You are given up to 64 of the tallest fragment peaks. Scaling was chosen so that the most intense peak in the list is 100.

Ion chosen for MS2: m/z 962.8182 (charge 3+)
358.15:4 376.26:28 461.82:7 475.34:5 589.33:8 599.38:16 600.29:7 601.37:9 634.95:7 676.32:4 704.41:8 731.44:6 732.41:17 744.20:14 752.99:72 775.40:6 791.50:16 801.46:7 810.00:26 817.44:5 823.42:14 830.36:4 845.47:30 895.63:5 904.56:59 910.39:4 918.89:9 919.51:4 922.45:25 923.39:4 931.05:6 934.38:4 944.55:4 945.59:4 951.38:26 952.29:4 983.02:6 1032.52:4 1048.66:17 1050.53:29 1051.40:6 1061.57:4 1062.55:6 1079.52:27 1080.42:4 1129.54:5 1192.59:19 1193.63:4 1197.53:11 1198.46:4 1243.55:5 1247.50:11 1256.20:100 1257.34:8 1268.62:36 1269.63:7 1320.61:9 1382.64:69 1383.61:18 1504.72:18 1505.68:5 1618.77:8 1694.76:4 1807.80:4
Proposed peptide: (tmt)-ESETFVQFANPSQLQC(cam)SDNVK(tmt) (prob. 99%)
Modifications: a TMT 6/10/11-plex tag on the N-terminus, carbamidomethylation on C16 and a TMT 6/10/11-plex tag on K21 | Formula: C119[13C]8H198N30[15N]2O42S | Error: +2.0 ppm | Backbone bonds with an ion: 16 of 20 | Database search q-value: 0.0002 | Stretches of unproven order: E1-T4, P11-S12
Peak identities:
ion	m/z
y1-H2O	358.15
y1	376.26
y2	475.34
y3	589.33
b8 2+	599.38
b4	676.32
y4	704.41
b11-H2O 2+	731.44
y11-H2O 2+ or y11-NH3 2+	744.20
y11 2+	752.99
y5	791.50
y12 2+	810.00
b5	823.42
y13 2+	845.47
b14-H2O 2+	895.63
b14 2+	904.56
y14 2+	918.89
b6	922.45
b6 isotope	923.39
y6-NH3	934.38
y6	951.38
y6 isotope	952.29
y15 2+	983.02
b16 2+	1048.66
b7	1050.53
b7 isotope	1051.40
y7-H2O	1061.57
y7-NH3	1062.55
y7	1079.52
y7 isotope	1080.42
y8	1192.59
y8 isotope	1193.63
b8 or b19-H2O 2+	1197.53
b20 2+	1256.20
b9	1268.62
b9 isotope	1269.63
y9	1320.61
b10	1382.64
b10 isotope	1383.61
y11	1504.72
y11 isotope	1505.68
y12	1618.77
b13	1694.76
b14	1807.80

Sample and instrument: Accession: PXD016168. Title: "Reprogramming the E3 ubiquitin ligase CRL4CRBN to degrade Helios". The sample analysed here came from Homo sapiens. The sample: run type: fraction series; strain: Jurkat; material: cells; health: T-cell acute lymphoblastic leukemia cell line; time: 4 hours; tmt channels: vehicle (DMSO) x3, ALV1 1 µM, ALV2 1 µM; fraction: 4. Digestion of the proteins employed trypsin. Fragmentation by CID; spectra measured on Orbitrap Fusion Lumos. Expect fragment mass errors of up to 0.5 m/z.